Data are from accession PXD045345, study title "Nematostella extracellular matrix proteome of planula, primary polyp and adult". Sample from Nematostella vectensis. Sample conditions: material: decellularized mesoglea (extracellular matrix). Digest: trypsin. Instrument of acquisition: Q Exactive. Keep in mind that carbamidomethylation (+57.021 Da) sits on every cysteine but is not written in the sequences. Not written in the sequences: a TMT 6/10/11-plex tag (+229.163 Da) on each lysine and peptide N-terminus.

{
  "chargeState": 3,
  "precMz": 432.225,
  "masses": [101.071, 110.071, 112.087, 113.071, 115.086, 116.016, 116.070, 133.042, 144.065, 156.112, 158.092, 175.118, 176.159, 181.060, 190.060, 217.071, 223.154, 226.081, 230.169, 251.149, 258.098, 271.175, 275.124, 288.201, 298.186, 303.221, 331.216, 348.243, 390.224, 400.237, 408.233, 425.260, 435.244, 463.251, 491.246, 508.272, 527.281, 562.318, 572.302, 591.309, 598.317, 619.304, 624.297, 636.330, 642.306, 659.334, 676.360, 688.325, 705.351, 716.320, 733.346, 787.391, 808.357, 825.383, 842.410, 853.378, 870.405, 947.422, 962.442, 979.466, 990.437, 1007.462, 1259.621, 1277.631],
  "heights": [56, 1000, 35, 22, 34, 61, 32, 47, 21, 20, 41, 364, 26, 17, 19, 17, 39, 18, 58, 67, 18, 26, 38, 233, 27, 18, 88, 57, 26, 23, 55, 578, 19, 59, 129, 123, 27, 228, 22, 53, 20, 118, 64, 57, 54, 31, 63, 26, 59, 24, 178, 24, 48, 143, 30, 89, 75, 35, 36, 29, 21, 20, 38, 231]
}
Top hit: TCQNHHLR (prob. 99%)
PTMs: only the fixed ones
Calculated monoisotopic mass: 1293.6563 Da
Protein's organism: Nematostella vectensis
Observed mass: 1293.653 Da
Identified fragments:
101.07: immonium Q
110.07: immonium H
112.09: immonium R-NH3
133.04: immonium C(cam)
158.09: y1-NH3+
175.12: y1+
223.15: internal HL-CO
230.17: tag ion
251.15: internal HL
271.18: y2-NH3+
275.12: internal HH
288.20: y2+
303.22: a1+
331.22: b1+
408.23: y3-NH3+
425.26: y3+
463.25: a2+
491.25: b2+
562.32: y4+
591.31: a3+
619.30: b3+
659.33: y5-NH3+
676.36: y5+
705.35: a4+
716.32: b4-NH3+
733.35: b4+
787.39: y6-NH3+
842.41: a5+
853.38: b5-NH3+
870.41: b5+
947.42: y7-NH3+
979.47: a6+
990.44: b6-NH3+
1007.46: b6+